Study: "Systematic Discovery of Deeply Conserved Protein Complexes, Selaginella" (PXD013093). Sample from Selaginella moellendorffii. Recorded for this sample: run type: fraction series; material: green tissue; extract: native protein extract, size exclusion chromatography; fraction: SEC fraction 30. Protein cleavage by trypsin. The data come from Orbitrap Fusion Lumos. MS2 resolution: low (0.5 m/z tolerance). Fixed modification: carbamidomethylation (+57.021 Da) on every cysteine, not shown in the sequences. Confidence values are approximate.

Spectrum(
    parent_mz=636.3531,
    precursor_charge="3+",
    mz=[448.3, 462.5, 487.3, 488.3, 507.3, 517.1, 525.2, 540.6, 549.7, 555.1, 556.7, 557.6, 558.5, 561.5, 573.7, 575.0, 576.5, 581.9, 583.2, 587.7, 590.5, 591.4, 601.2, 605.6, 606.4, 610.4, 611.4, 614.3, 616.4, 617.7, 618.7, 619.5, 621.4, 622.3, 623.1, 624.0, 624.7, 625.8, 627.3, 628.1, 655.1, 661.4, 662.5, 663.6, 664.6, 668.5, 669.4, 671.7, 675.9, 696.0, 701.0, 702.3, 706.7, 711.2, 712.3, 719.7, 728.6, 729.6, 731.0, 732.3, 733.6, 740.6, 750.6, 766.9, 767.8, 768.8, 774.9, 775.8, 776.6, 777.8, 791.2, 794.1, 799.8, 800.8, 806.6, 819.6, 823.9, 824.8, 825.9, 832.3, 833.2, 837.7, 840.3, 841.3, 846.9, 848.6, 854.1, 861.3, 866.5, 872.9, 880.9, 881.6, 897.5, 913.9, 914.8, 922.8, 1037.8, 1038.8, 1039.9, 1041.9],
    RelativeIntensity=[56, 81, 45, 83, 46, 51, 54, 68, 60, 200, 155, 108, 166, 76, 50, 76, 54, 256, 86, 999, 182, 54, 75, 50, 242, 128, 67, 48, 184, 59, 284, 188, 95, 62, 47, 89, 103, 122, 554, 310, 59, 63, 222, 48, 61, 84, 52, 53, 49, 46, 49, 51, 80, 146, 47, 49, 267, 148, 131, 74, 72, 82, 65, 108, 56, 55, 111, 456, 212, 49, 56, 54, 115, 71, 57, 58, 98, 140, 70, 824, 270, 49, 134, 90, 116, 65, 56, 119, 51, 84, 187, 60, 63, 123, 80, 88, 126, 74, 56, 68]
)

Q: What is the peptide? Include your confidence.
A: FPIELEHGANAGLINALK
Assignment confidence: 0.99
Other candidates: -

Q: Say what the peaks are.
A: 462.5 [b8++], 555.1 [b10++], 558.5 [y5+], 587.7 [y17+++], 671.7 [y6+], 711.2 [y14++], 728.6 [y7+], 775.8 [y15++], 799.8 [y8+], 800.8 [y8+ isotope], 824.8 [b16++], 832.3 [y16++], 866.5 [b7+], 880.9 [y17++], 1041.9 [y11+]

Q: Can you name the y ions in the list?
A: y5, y6, y7, y8, y11, y14, y15, y16 and y17.

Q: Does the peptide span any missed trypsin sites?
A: No site was missed.